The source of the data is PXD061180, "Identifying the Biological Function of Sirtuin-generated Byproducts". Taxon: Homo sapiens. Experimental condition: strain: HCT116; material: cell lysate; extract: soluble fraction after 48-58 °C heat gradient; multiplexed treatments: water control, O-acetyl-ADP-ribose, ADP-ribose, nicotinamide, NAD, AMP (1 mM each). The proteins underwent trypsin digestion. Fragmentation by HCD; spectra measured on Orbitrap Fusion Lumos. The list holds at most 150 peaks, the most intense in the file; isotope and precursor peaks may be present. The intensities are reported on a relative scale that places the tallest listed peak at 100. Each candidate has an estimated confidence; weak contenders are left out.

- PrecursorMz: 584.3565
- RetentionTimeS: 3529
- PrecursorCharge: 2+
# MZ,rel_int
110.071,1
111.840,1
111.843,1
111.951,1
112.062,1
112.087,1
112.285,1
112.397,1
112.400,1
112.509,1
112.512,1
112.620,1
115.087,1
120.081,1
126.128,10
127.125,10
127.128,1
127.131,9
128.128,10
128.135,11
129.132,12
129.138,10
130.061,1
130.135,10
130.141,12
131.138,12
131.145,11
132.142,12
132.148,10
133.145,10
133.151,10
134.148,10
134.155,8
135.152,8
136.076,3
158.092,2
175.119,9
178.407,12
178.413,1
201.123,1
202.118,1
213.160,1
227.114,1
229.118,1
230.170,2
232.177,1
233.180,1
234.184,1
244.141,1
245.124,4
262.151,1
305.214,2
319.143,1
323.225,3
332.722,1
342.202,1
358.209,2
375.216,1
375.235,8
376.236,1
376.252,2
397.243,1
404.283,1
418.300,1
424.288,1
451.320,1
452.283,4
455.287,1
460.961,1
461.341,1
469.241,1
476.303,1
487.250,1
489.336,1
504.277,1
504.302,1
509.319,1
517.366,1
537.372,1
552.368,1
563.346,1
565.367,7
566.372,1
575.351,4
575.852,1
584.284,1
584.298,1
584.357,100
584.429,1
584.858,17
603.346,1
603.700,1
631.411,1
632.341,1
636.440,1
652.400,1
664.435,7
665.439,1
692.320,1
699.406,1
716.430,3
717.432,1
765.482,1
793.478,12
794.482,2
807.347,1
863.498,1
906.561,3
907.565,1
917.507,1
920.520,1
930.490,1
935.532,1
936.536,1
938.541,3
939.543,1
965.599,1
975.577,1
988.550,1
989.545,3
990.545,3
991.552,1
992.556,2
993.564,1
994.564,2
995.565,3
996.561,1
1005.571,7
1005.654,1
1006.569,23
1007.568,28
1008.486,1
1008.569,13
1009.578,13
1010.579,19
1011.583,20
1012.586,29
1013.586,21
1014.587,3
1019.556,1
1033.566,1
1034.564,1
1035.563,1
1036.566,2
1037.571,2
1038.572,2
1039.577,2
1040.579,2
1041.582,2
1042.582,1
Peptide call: [TMTpro]-FLVEISR
Certainty: fair, 70%
Neutral mass: 1166.698 Da
Assigned peaks: 175.119 y1 +R, 262.151 y2 +S, 375.235 y3 +I, 504.277 y4 +E, 603.346 y5 +V, 716.430 y6 +L, 452.283 b1 +[TMTpro]-F, 565.367 b2 +L, 664.435 b3 +V, 793.478 b4 +E, 906.561 b5 +I, 158.092 y1-NH3, 244.141 y2-H2O, 245.124 y2-NH3, 358.209 y3-NH3, 487.250 y4-NH3, 699.406 y6-NH3, 975.577 b6-H2O, 424.288 a1, 537.372 a2, 636.440 a3, 765.482 a4, 575.351 p-H2O²⁺, 584.357 p²⁺, 342.202 internal LVE, 455.287 internal LVEI, 112.087 R-NH3 immonium, 120.081 F immonium, 305.214 intact tag, 126.128 tag reporter, 127.125 tag reporter, 127.128 tag reporter, 127.131 tag reporter, 128.128 tag reporter, 128.135 tag reporter, 129.132 tag reporter, 129.138 tag reporter, 130.135 tag reporter, 130.141 tag reporter, 131.138 tag reporter, 131.145 tag reporter, 132.142 tag reporter, 132.148 tag reporter, 133.145 tag reporter, 133.151 tag reporter, 134.148 tag reporter, 134.155 tag reporter, 135.152 tag reporter, 376.236 y3 iso1, 566.372 b2 iso1, 575.852 p-H2O²⁺ iso1, 584.858 p²⁺ iso1, 665.439 b3 iso1, 717.432 y6 iso1, 794.482 b4 iso1, 907.565 b5 iso1